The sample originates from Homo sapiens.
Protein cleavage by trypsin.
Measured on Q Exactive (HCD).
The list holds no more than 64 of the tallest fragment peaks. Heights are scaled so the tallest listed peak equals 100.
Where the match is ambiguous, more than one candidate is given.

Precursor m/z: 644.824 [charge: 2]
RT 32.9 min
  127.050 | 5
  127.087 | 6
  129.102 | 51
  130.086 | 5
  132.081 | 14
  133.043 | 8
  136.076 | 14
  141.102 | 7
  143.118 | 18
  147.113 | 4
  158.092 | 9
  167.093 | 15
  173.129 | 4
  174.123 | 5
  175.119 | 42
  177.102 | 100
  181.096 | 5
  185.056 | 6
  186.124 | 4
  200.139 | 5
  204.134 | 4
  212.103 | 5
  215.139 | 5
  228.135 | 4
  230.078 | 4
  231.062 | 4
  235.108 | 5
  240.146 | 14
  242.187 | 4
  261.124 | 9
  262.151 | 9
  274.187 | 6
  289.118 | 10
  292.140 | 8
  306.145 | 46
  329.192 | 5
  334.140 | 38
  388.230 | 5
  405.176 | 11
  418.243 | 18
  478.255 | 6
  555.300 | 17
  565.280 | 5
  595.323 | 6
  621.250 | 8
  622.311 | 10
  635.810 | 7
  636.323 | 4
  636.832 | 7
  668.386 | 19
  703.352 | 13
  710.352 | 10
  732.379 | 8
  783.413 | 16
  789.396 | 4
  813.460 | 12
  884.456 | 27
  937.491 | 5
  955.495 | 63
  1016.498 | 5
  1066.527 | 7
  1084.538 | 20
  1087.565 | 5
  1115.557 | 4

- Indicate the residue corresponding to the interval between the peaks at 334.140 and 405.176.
  Here the gap is 71.036, a match for alanine (A) with its residue mass of 71.037.

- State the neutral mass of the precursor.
  1287.633 Da, i.e. (m/z − 1.00728) × 2.

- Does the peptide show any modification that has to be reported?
  Yes. To be listed: carbamidomethylation on the N-terminus.

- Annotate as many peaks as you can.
  175.119: y1 +R, 262.151: y2 +S, 418.243: y4 +GV, 555.300: y5 +H, 668.386: y6 +L, 783.413: y7 +D, 884.456: y8 +T, 955.495: y9 +A, 478.255: y9 2+, 1084.538: y10 +E, 334.140: b2 +(cam)-FE, 405.176: b3 +A, 621.250: b5 +TD, 158.092: y1-NH3, 937.491: y9-H2O, 1066.527: y10-H2O, 177.102: a1, 306.145: a2, 635.810: precursor-H2O 2+

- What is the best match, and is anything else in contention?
  (cam)-FEATDLHGVSR
Assignment confidence: high

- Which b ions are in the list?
  b2, b3 and b5.

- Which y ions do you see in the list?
  y1, y2, y4, y5, y6, y7, y8, y9 and y10.

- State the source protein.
  Lengsin (LGSN, Q5TDP6), residues 90 to 100.

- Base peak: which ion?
  The identity of the m/z 177.102 peak is a1: the first residue (F), charge 1+, minus CO.